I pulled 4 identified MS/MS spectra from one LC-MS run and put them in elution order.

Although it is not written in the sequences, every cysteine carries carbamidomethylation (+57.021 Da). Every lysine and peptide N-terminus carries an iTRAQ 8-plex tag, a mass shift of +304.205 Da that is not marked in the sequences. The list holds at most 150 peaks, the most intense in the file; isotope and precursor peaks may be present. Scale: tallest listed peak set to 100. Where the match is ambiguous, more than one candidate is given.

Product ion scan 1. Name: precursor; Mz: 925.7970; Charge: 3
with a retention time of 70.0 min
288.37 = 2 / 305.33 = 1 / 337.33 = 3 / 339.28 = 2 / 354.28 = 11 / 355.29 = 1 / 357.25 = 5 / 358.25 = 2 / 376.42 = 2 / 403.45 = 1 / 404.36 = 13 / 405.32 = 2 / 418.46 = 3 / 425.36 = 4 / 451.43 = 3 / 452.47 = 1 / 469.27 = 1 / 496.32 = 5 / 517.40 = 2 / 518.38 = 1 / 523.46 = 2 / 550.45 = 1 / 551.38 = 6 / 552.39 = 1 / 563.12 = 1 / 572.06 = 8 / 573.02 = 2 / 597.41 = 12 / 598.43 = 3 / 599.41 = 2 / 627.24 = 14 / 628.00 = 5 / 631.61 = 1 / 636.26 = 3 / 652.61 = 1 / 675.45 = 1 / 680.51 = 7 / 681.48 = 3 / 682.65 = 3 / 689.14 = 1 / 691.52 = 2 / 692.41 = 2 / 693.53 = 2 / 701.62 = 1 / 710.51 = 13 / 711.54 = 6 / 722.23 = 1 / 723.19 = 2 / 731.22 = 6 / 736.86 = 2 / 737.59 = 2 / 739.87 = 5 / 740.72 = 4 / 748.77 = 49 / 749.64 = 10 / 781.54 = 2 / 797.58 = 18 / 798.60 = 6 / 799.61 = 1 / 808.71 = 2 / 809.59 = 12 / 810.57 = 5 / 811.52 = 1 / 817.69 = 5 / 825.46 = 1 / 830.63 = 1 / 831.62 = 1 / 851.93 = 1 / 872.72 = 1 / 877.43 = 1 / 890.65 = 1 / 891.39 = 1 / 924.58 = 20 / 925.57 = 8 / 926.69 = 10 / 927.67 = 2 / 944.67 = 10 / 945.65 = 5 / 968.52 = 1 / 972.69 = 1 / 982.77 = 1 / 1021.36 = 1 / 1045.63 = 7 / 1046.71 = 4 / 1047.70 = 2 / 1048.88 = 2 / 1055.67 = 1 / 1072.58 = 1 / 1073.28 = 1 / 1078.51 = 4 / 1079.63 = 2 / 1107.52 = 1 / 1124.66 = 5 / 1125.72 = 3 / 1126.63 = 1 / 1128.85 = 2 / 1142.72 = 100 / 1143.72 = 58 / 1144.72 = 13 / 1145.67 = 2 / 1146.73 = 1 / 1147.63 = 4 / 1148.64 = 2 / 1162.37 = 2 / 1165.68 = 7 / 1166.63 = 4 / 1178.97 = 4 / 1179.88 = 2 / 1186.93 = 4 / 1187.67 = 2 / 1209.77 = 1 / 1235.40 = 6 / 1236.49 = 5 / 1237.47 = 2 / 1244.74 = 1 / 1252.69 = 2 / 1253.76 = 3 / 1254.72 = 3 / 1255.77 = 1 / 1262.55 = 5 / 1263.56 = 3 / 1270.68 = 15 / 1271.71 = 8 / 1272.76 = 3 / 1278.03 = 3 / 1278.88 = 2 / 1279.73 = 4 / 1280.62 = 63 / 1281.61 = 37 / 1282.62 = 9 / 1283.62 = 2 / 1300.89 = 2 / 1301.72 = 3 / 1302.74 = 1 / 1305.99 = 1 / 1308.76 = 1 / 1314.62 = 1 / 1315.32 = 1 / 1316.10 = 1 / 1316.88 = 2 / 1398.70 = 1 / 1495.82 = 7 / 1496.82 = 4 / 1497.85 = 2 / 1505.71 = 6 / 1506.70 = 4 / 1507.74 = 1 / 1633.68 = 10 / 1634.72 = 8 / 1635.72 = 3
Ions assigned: [(288.37, "y(2)"), (425.36, "y(3)"), (496.32, "y(4)"), (597.41, "y(5)"), (710.51, "y(6)"), (797.58, "y(7)"), (944.67, "y(8)"), (1045.63, "y(9)"), (1142.72, "y(10)"), (1270.68, "y(11)"), (1495.82, "y(13)"), (748.77, "y(13) 2+"), (404.36, "b(1)"), (551.38, "b(2)"), (680.51, "b(3)"), (809.59, "b(4)"), (1165.68, "b(8)"), (1280.62, "b(9)"), (1505.71, "b(11)"), (1633.68, "b(12)"), (1124.66, "y(10)-H2O"), (1253.76, "y(11)-NH3"), (1147.63, "b(8)-H2O"), (627.24, "y(11)-H2O 2+ or y(11)-NH3 2+"), (405.32, "b(1) isotope"), (552.39, "b(2) isotope"), (598.43, "y(5) isotope"), (681.48, "b(3) isotope"), (711.54, "y(6) isotope"), (798.60, "y(7) isotope"), (810.57, "b(4) isotope"), (945.65, "y(8) isotope"), (1046.71, "y(9) isotope"), (1143.72, "y(10) isotope"), (1148.64, "b(8)-H2O isotope"), (1166.63, "b(8) isotope"), (1254.72, "y(11)-NH3 isotope"), (1271.71, "y(11) isotope"), (1281.61, "b(9) isotope"), (1496.82, "y(13) isotope"), (1506.70, "b(11) isotope"), (1634.72, "b(12) isotope")]
Candidate: VFEEDPGSDPQQPTFSLTAHLR [0.99]

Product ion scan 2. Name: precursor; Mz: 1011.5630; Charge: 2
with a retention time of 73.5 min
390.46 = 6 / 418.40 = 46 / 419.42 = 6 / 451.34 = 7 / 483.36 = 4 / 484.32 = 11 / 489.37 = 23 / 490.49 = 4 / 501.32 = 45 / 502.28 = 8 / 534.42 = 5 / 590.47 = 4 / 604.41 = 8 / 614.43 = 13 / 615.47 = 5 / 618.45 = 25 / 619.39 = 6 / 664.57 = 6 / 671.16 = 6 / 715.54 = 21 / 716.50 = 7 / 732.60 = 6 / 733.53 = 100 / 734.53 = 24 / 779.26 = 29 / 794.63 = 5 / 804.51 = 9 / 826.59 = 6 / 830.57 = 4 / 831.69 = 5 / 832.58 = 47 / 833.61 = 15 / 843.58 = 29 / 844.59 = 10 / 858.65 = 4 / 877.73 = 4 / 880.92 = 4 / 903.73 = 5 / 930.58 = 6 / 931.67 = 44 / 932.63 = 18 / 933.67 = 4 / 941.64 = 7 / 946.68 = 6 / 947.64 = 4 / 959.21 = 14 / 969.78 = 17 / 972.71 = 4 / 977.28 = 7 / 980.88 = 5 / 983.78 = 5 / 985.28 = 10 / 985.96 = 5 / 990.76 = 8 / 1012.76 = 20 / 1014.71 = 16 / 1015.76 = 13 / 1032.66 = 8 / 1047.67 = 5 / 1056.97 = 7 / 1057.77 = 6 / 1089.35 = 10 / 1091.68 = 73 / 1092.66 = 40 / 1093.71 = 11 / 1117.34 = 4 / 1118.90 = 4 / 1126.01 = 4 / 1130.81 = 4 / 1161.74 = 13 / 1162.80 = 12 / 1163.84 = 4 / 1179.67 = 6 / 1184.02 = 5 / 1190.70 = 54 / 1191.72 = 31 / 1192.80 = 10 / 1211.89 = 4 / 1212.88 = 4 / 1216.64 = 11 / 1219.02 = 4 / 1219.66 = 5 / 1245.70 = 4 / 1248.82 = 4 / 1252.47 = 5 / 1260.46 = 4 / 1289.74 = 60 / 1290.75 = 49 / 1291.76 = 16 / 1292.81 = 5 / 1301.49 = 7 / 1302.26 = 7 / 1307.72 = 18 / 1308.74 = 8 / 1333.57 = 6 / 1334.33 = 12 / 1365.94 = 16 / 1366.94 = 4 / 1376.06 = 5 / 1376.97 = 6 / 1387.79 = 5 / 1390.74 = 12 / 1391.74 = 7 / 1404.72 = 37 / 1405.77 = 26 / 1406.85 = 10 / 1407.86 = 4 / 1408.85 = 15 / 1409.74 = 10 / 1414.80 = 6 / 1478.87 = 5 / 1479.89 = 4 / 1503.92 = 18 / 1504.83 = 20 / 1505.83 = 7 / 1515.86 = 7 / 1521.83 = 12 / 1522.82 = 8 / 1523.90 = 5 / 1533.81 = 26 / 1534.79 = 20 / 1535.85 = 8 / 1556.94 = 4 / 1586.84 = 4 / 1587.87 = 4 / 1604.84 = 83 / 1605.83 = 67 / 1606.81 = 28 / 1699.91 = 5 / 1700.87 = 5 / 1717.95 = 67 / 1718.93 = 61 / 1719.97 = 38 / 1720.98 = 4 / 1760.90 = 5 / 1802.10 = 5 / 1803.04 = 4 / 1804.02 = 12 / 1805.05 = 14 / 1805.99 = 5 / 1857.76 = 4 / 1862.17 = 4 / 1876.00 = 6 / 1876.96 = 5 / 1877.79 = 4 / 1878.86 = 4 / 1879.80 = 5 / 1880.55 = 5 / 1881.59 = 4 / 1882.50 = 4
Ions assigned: [(501.32, "y(4)"), (614.43, "y(5)"), (715.54, "y(6)"), (843.58, "y(7)"), (1091.68, "y(9)"), (1190.70, "y(10)"), (1289.74, "y(11)"), (1404.72, "y(12)"), (1533.81, "y(13)"), (1604.84, "y(14)"), (418.40, "b(1)"), (489.37, "b(2)"), (618.45, "b(3)"), (733.53, "b(4)"), (832.58, "b(5)"), (931.67, "b(6)"), (1032.66, "b(7)"), (1179.67, "b(8)"), (1307.72, "b(9)"), (1408.85, "b(10)"), (1521.83, "b(11)"), (483.36, "y(4)-H2O"), (484.32, "y(4)-NH3"), (1387.79, "y(12)-NH3"), (1515.86, "y(13)-H2O"), (1586.84, "y(14)-H2O"), (1014.71, "b(7)-H2O"), (1161.74, "b(8)-H2O"), (1390.74, "b(10)-H2O"), (1503.92, "b(11)-H2O"), (1504.83, "b(11)-NH3"), (590.47, "a(3)"), (804.51, "a(5)"), (419.42, "b(1) isotope"), (490.49, "b(2) isotope"), (502.28, "y(4) isotope"), (615.47, "y(5) isotope"), (619.39, "b(3) isotope"), (716.50, "y(6) isotope"), (734.53, "b(4) isotope"), (833.61, "b(5) isotope"), (844.59, "y(7) isotope"), (932.63, "b(6) isotope"), (1015.76, "b(7)-H2O isotope"), (1092.66, "y(9) isotope"), (1162.80, "b(8)-H2O isotope"), (1191.72, "y(10) isotope"), (1290.75, "y(11) isotope"), (1308.74, "b(9) isotope"), (1405.77, "y(12) isotope"), (1409.74, "b(10) isotope"), (1505.83, "b(11)-NH3 isotope"), (1522.82, "b(11) isotope"), (1534.79, "y(13) isotope"), (1605.83, "y(14) isotope")]
Candidate: LAEDVVTFQTLPTQR [0.99]

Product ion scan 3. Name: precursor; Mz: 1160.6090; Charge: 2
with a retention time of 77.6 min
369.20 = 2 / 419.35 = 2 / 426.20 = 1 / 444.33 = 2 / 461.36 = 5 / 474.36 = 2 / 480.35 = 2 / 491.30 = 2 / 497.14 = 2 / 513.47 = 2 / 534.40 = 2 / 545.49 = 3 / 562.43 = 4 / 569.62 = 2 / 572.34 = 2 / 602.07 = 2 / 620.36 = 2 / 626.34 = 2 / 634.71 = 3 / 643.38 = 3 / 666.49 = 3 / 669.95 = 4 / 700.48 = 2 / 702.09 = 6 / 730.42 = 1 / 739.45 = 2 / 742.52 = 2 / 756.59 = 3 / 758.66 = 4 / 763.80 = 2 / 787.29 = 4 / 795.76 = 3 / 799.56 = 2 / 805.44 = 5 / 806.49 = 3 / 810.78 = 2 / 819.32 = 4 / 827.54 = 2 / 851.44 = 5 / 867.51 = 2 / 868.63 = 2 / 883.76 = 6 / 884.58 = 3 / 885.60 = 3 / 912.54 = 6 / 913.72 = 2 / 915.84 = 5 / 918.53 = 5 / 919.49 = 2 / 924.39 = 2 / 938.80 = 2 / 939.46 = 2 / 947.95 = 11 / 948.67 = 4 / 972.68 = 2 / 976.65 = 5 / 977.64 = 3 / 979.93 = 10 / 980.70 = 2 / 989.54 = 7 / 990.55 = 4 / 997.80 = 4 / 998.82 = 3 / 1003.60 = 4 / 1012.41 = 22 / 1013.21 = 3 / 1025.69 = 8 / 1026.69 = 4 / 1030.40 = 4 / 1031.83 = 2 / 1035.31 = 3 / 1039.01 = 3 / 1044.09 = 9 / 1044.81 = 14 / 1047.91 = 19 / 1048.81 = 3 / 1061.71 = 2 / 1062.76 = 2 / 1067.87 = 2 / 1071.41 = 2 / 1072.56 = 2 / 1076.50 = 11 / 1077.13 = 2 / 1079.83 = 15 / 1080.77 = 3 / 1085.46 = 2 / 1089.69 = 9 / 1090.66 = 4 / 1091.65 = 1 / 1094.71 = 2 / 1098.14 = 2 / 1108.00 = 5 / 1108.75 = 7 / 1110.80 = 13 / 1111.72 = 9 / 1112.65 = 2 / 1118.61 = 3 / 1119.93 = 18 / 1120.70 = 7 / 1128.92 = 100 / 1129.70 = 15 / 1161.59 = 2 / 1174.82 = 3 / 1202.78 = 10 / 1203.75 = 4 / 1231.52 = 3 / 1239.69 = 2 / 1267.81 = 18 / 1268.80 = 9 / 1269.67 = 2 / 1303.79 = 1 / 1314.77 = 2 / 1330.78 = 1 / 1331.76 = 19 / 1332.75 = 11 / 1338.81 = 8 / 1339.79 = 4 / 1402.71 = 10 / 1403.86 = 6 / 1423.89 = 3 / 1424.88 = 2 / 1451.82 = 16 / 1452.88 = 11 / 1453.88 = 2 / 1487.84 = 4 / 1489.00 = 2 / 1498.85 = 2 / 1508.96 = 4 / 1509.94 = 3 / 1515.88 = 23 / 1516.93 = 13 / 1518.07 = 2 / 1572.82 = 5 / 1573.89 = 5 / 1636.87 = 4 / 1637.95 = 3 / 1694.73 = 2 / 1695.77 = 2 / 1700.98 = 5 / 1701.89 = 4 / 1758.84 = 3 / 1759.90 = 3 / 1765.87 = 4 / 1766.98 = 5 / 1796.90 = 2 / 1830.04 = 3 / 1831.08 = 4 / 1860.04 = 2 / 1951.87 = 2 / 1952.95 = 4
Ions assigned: [(805.44, "y(8)"), (918.53, "y(9)"), (989.54, "y(10)"), (1118.61, "y(11)"), (1231.52, "y(12)"), (1758.84, "y(17)"), (1860.04, "y(18)"), (461.36, "b(1)"), (562.43, "b(2)"), (976.65, "b(6)"), (1089.69, "b(7)"), (1202.78, "b(8)"), (1331.76, "b(9)"), (1402.71, "b(10)"), (1515.88, "b(11)"), (1572.82, "b(12)"), (1700.98, "b(13)"), (1830.04, "b(14)"), (979.93, "b(15) 2+"), (1044.09, "b(16) 2+"), (1079.83, "b(17) 2+"), (534.40, "a(2)"), (948.67, "a(6)"), (1061.71, "a(7)"), (1174.82, "a(8)"), (919.49, "y(9) isotope"), (977.64, "b(6) isotope"), (990.55, "y(10) isotope"), (1090.66, "b(7) isotope"), (1203.75, "b(8) isotope"), (1332.75, "b(9) isotope"), (1403.86, "b(10) isotope"), (1516.93, "b(11) isotope"), (1573.89, "b(12) isotope"), (1701.89, "b(13) isotope"), (1759.90, "y(17) isotope"), (1831.08, "b(14) isotope")]
Candidate: RTPM[Oxidation]GLLLEALGQEQEAGS [0.99]

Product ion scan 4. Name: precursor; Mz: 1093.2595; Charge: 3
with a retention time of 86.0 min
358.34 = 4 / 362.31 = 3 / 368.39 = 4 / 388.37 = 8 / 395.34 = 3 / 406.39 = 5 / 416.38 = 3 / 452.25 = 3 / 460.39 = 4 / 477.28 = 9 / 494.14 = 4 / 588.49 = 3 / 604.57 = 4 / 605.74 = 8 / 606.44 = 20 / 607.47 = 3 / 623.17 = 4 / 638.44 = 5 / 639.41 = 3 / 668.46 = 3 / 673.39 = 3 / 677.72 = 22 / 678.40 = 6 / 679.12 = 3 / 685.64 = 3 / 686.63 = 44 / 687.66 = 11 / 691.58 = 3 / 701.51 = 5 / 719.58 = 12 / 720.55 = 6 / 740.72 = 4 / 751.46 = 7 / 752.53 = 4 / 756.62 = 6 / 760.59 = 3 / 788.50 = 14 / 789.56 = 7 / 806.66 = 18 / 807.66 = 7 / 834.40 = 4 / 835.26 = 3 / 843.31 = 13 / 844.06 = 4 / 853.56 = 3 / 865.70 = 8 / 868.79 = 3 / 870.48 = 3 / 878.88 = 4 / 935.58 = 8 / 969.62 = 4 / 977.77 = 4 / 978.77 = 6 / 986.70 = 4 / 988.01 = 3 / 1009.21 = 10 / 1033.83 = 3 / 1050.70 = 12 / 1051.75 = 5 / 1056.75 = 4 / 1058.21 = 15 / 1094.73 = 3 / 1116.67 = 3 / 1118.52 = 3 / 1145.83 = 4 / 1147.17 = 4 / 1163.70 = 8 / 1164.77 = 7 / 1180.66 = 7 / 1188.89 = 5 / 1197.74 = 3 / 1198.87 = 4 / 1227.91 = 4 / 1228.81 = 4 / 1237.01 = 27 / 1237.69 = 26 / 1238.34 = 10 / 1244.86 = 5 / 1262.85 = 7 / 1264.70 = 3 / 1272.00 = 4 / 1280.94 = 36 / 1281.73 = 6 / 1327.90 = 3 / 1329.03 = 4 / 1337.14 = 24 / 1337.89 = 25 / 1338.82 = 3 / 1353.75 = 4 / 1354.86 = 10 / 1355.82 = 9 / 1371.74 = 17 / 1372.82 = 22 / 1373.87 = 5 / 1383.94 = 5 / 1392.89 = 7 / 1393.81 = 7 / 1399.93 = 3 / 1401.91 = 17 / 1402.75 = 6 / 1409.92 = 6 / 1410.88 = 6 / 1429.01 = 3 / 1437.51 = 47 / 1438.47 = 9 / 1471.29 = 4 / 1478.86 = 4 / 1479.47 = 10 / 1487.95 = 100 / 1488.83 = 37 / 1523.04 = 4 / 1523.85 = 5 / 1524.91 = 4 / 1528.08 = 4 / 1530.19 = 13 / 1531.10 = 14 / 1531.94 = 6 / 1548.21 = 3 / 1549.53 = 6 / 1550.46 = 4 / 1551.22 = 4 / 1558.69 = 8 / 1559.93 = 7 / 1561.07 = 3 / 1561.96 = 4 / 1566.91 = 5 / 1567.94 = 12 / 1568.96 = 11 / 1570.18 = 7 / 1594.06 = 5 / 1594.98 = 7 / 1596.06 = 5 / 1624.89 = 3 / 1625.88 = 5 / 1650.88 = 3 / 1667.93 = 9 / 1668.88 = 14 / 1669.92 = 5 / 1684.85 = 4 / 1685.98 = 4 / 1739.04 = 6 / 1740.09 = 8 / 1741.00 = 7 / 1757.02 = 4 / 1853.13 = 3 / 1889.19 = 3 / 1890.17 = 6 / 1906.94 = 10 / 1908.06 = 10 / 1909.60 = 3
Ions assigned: [(416.38, "y(3)"), (685.64, "y(5)"), (756.62, "y(6)"), (986.70, "y(8)"), (1371.74, "y(12)"), (686.63, "y(12) 2+"), (1684.85, "y(15)"), (843.31, "y(15) 2+"), (1058.21, "y(19) 2+"), (1237.01, "y(22) 2+"), (1337.14, "y(24) 2+"), (406.39, "b(1)"), (477.28, "b(2)"), (606.44, "b(3)"), (719.58, "b(4)"), (806.66, "b(5)"), (1050.70, "b(7)"), (1163.70, "b(8)"), (1262.85, "b(9)"), (1409.92, "b(10)"), (1523.04, "b(11)"), (1594.06, "b(12)"), (1906.94, "b(15)"), (1354.86, "y(12)-NH3"), (1667.93, "y(15)-NH3"), (788.50, "b(5)-H2O"), (1244.86, "b(9)-H2O"), (607.47, "b(3) isotope"), (720.55, "b(4) isotope"), (789.56, "b(5)-H2O isotope"), (807.66, "b(5) isotope"), (1051.75, "b(7) isotope"), (1164.77, "b(8) isotope"), (1355.82, "y(12)-NH3 isotope"), (1410.88, "b(10) isotope"), (1685.98, "y(15) isotope"), (1908.06, "b(15) isotope")]
Candidate: TAELSPFIVFIAPTDQGAETEALRQLR [0.99]

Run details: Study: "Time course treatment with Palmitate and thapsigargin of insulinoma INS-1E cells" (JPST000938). The sample comes from Rattus rattus. Experimental condition: material: INS-1E insulinoma cells; strain: INS-1E. Proteins were subjected to digestion with trypsin. Fragmentation was carried out by CID, with LTQ Orbitrap Velos as the instrument. Fragments were measured at unit resolution, so match them within 0.5 m/z.